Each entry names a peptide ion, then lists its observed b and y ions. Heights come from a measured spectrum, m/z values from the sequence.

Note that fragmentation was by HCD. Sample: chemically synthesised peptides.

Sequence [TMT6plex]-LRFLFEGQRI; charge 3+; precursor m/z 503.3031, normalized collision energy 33
132.102 160 y1+
250.181 599 b2++
288.203 50 y2+
323.716 120 b3++
343.254 70 b1+
375.201 120 y6++
380.258 180 b4++
416.262 50 y3+
453.792 330 b5++
473.283 969 y4+
518.313 999 b6++
546.824 380 b7++
583.327 70 y9++
602.326 819 y5+
610.853 639 b8++
749.394 619 y6+
862.478 100 y7+
1009.547 130 y8+

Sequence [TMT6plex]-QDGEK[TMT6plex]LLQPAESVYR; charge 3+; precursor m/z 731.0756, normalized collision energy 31
175.119 205 y1+
338.182 24 y2+
358.229 84 b1+
411.211 36 y7++
437.251 24 y3+
473.256 301 b2+
508.792 169 b5++
524.283 180 y4+
530.277 12 b3+
565.335 301 b6++
621.877 493 b7++
653.325 12 y5+
659.320 72 b4+
685.906 999 b8++
766.954 144 y11++
769.951 84 b10++
821.415 554 y7+
834.472 277 b11++
859.986 554 y13++
877.988 169 b12++
917.499 169 y14++
927.522 132 b13++
949.474 180 y8+
1009.054 205 b14++
1016.578 48 b5+
1062.558 144 y9+
1175.642 60 y10+
1242.746 36 b7+
1370.804 36 b8+

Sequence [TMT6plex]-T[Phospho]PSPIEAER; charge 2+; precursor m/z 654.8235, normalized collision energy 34
175.119 270 y1+
304.162 20 y2+
375.199 170 y3+
411.184 569 b1+
504.241 30 y4+
595.269 50 b3+
714.378 140 y6+
801.410 70 y7+
805.406 20 b5+
898.463 999 y8+
934.448 30 b6+

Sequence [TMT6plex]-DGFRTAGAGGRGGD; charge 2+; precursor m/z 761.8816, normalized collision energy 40
134.045 70 y1+
191.066 50 y2+
248.088 40 y3+
345.197 230 b1+
402.219 50 b2+
487.742 30 y11++
518.232 50 y6+
531.780 30 b9++
549.287 60 b3+
560.291 20 b10++
589.269 50 y7+
589.787 999 y13++
638.341 50 b11++
646.290 120 y8+
695.363 300 b13++
705.388 50 b4+
717.327 160 y9+
818.375 210 y10+
1119.574 30 b10+

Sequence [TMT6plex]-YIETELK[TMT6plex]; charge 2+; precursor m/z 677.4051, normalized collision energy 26
376.276 480 y1+
393.234 959 b1+
489.360 719 y2+
506.318 639 b2+
618.402 220 y3+
635.360 749 b3+
719.450 819 y4+
736.408 210 b4+
848.493 719 y5+
865.450 659 b5+
961.577 999 y6+
978.535 340 b6+

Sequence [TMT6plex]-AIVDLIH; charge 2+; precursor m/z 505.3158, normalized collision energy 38
156.077 999 y1+
269.161 60 y2+
301.207 100 b1+
382.245 10 y3+
414.291 140 b2+
513.360 70 b3+
628.387 939 b4+
741.471 360 b5+
854.555 60 b6+

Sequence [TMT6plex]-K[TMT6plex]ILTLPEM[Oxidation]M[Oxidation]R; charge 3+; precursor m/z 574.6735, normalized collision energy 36
175.119 280 y1+
294.218 370 b1++
322.154 20 y2+
348.146 50 y5++
350.760 480 b2++
407.302 629 b3++
457.826 829 b4++
469.190 30 y3+
514.368 999 b5++
562.894 50 b6++
568.296 70 y9++
587.428 70 b1+
627.415 679 b7++
695.285 80 y5+
700.933 90 b8++
774.451 20 b9++
808.369 10 y6+
813.596 60 b3+
909.417 40 y7+
914.644 110 b4+
1022.501 20 y8+
1027.728 160 b5+

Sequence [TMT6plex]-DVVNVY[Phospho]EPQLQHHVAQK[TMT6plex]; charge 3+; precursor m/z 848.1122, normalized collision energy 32
345.197 320 b1+
376.276 290 y1+
406.253 350 y5++
444.266 310 b2+
474.782 639 y6++
504.334 250 y2+
538.812 130 y7++
543.334 360 b3+
575.371 999 y3+
595.354 330 y8++
657.377 250 b4+
674.440 689 y4+
707.909 729 y10++
756.445 300 b5+
772.431 60 y11++
811.499 789 y5+
866.419 290 b12++
893.946 100 y12++
934.948 360 b13++
943.480 70 y13++
948.558 270 y6+
984.483 190 b14++
999.475 190 b6+
1000.501 190 y14++
1020.001 60 b15++
1050.036 130 y15++
1076.616 70 y7+
1084.030 60 b16++
1099.570 90 y16++
1128.518 599 b7+
1353.629 130 b9+
1466.713 90 b10+
1594.772 110 b11+